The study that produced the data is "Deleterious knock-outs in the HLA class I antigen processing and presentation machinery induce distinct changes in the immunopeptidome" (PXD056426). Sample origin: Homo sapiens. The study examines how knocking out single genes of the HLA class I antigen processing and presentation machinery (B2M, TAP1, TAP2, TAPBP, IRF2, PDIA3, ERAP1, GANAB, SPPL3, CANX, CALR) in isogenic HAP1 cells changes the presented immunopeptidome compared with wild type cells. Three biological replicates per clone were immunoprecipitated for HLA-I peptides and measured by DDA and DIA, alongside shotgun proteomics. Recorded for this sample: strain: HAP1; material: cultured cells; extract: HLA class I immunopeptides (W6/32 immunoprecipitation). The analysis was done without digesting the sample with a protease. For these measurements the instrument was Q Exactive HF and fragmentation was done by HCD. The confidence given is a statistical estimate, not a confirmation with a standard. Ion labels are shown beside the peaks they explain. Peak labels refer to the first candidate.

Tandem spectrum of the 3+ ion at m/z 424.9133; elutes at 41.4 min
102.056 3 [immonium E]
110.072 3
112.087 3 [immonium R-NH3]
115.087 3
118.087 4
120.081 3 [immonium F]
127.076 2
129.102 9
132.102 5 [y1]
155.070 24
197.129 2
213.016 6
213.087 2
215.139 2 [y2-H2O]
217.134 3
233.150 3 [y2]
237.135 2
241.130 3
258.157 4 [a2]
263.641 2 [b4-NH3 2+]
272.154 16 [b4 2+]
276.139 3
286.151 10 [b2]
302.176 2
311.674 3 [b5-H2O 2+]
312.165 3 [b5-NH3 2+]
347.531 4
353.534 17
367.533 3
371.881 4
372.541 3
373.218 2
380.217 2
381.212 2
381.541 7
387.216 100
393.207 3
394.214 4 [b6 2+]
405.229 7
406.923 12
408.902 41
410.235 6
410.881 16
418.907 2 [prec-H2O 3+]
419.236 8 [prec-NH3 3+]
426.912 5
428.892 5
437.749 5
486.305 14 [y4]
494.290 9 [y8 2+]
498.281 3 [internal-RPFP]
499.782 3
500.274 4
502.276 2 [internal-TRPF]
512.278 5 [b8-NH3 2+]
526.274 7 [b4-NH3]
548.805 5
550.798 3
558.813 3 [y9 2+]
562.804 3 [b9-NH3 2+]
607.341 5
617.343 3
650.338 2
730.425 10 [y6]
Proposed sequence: RETRPFPRTI
Estimated confidence: almost certain, 99%
Other candidates: none in contention
Modified residues: none
Chemical formula: C56H93N19O15
Monoisotopic mass: 1271.7099 Da
Precursor mass error: +6.4 ppm
Explained intensity: 28%
Backbone bonds with an ion: 6 of 9
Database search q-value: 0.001
Protein's organism: Homo sapiens
Measured neutral mass: 1271.718 Da